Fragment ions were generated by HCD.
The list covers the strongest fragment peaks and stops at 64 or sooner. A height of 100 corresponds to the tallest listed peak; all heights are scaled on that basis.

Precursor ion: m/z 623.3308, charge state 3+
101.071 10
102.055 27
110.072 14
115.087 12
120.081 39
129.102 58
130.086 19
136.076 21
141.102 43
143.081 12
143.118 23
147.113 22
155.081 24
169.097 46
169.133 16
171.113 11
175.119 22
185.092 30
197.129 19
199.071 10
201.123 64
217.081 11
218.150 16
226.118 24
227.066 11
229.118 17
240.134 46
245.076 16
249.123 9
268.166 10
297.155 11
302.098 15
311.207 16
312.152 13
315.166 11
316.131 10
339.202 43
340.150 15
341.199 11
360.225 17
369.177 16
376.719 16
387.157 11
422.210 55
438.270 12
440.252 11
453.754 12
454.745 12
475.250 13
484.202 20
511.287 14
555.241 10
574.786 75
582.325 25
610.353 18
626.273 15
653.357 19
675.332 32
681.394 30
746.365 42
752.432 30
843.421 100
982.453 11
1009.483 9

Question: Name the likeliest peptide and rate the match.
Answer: VPAAVTAAAATTPAAEDAAAK - very high

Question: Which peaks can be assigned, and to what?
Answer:
102.06 → imm(E)
129.10 → y1-H2O
130.09 → y1-NH3
147.11 → y1
169.13 → a2
197.13 → b2
201.12 → y2-NH3
218.15 → y2
240.13 → internal-PAA
268.17 → b3
311.21 → a4
315.17 → internal-TAAA
339.20 → b4
360.23 → y4
369.18 → internal-PAAE
422.21 → y9^2
438.27 → b5
440.25 → internal-PAAVT
475.25 → y5
484.20 → internal-PAAED
511.29 → internal-PAAVTA
555.24 → internal-PAAEDA
610.35 → b7
675.33 → y7
681.39 → b8
746.37 → y8
752.43 → b9
843.42 → y9

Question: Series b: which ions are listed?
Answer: b2, b3, b4, b5, b7, b8 and b9.

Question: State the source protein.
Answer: Neuromodulin (GAP43, P17677), residues 170 to 190.

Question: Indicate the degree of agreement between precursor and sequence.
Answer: From the calculated m/z, 623.3302, an error of +1.0 ppm follows.

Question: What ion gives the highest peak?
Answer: Assignment for m/z 843.421: y9, i.e. the last 9 residues (PAAEDAAAK), charge 1+.